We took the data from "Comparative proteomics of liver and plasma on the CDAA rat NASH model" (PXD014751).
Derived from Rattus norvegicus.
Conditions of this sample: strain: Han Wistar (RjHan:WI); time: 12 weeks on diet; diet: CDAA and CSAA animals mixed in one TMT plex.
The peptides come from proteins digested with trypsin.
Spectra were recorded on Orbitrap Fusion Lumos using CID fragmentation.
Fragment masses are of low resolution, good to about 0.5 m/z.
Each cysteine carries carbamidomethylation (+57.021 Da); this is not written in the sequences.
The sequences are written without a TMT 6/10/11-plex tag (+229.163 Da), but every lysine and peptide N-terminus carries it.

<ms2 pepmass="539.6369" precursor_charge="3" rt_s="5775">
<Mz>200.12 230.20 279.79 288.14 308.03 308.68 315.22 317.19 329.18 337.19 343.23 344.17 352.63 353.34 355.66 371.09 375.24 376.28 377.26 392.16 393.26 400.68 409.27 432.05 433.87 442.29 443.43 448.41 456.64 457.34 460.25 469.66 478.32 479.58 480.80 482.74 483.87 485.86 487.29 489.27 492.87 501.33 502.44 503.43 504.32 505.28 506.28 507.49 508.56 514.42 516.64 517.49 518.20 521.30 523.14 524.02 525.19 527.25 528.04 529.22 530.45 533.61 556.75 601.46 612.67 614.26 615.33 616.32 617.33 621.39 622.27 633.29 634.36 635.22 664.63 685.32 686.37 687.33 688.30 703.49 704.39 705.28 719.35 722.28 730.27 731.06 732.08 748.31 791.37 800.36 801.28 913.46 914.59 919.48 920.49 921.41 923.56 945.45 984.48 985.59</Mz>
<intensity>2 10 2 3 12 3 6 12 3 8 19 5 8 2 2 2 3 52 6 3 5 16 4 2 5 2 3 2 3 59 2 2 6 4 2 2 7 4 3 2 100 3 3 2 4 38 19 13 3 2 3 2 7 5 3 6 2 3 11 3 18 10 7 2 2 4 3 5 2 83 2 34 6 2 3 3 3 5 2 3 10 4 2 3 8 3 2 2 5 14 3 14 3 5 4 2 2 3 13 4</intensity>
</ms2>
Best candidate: GQAQADLAQEK
Confidence in the match: very strong, 99%
Mods: only the fixed ones
Cleavages seen: 7 of 10
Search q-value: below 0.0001
Source protein: Nuclear mitotic apparatus protein 1 (Numa1, F1LW91)
Position in protein: 1001-1011
Observed mass: 1615.889 Da
Stretches of unproven order: G1-Q4
Marked peaks: {"376.28": "y1", "505.28": "y2", "633.29": "y3", "317.19": "y3++", "704.39": "y4", "614.26": "b4", "685.32": "b5", "343.23": "b5++", "800.36": "b6", "913.46": "b7", "457.34": "b7++", "984.48": "b8", "492.87": "b8++", "621.39": "b10++", "487.29": "y2-H2O", "533.61": "precursor-H2O+++", "377.26": "y1 M+1", "634.36": "y3 M+1", "705.28": "y4 M+1", "801.28": "b6 M+1", "914.59": "b7 M+1", "985.59": "b8 M+1"}